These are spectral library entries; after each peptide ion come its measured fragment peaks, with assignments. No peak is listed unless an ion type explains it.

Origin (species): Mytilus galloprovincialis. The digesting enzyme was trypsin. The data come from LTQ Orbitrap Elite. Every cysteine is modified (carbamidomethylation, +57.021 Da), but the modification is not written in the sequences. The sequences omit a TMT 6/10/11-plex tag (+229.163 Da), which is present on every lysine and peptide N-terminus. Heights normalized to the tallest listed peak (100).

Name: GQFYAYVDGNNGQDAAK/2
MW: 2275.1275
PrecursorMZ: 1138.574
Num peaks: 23
136.076 17 imm Y
230.170 100 cleaved tag
259.197 12 a1+
287.192 36 b1+
376.276 45 y1+
382.177 9 internal-FYA
387.256 37 a2+
415.251 77 b2+
439.197 5 internal-QFY
447.314 20 y2+
518.350 60 y3+
534.323 48 a3+
562.320 78 b3+
633.375 14 y4+
697.387 59 a4+
708.354 9 b4-NH3+
725.384 95 b4+
768.423 18 a5+
796.421 78 b5+
818.453 15 y6+
931.484 18 a6+
959.484 48 b6+
1173.576 22 b8+
Assignment confidence: confident, 99%

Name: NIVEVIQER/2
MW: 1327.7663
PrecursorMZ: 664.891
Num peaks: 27
101.071 6 imm Q
158.092 15 y1-NH3+
175.119 71 y1+
230.170 94 cleaved tag
287.135 9 y2-NH3+
304.162 7 y2+
316.218 19 a1+
328.188 7 internal-VEV
342.203 12 internal-IVE
344.213 48 b1+
415.194 12 y3-NH3+
429.302 15 a2+
432.221 9 y3+
457.297 36 b2+
528.281 10 y4-NH3+
528.372 6 a3+
545.305 9 y4+
556.365 25 b3+
627.352 6 y5-NH3+
644.372 27 y5+
657.415 11 a4+
685.409 100 b4+
773.415 17 y6+
784.477 46 b5+
872.484 28 y7+
985.566 16 y8+
1328.782 22 precursor+
Assignment confidence: confident, 99%

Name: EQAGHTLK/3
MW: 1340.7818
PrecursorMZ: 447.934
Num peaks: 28
101.070 2 imm Q
110.071 100 imm H
221.103 1 internal-HT-H2O
230.170 30 cleaved tag
239.114 3 internal-HT
296.136 1 internal-GHT
331.218 7 a1+
359.213 21 b1+
376.275 38 y1+
376.698 4 b5++
459.276 8 a2+
487.271 44 b2+
489.359 34 y2+
530.313 16 a3+
558.308 34 b3+
572.397 4 y3-H2O+
587.335 10 a4+
590.407 33 y3+
598.304 1 b4-NH3+
615.329 79 b4+
709.453 4 y4-H2O+
724.394 21 a5+
727.463 1 y4+
752.387 2 b5+
766.477 2 y5-H2O+
825.441 3 a6+
835.424 5 b6-H2O+
853.436 4 b6+
Assignment confidence: confident, 99%

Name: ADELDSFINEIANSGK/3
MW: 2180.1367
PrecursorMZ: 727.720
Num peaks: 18
120.081 71 imm F
230.171 33 cleaved tag
357.177 20 internal-INE
376.277 19 y1+
416.235 20 b2+
433.298 17 y2+
517.283 12 a3+
520.328 22 y3+
545.277 35 b3+
634.375 29 y4+
658.362 19 b4+
688.386 21 y5-NH3+
705.412 56 y5+
773.388 72 b5+
842.408 39 b6-H2O+
860.419 100 b6+
1007.483 59 b7+
1120.568 17 b8+
Assignment confidence: confident, 99%

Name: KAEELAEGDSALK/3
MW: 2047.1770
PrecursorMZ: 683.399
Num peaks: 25
102.055 4 imm E
230.170 73 cleaved tag
376.275 58 y1+
489.360 41 y2+
560.397 17 y3+
587.425 12 b1+
630.467 9 a2+
643.869 6 b8++
647.428 32 y4+
658.463 9 b2+
762.455 11 y5+
787.504 33 b3+
819.477 38 y6+
888.554 8 a4+
916.549 100 b4+
930.503 5 y7-H2O+
948.521 20 y7+
1001.637 33 a5+
1019.558 16 y8+
1029.630 39 b5+
1100.662 38 b6+
1229.710 15 b7+
1401.756 29 b9+
1488.783 9 b10+
1541.821 6 b11-H2O+
Assignment confidence: confident, 99%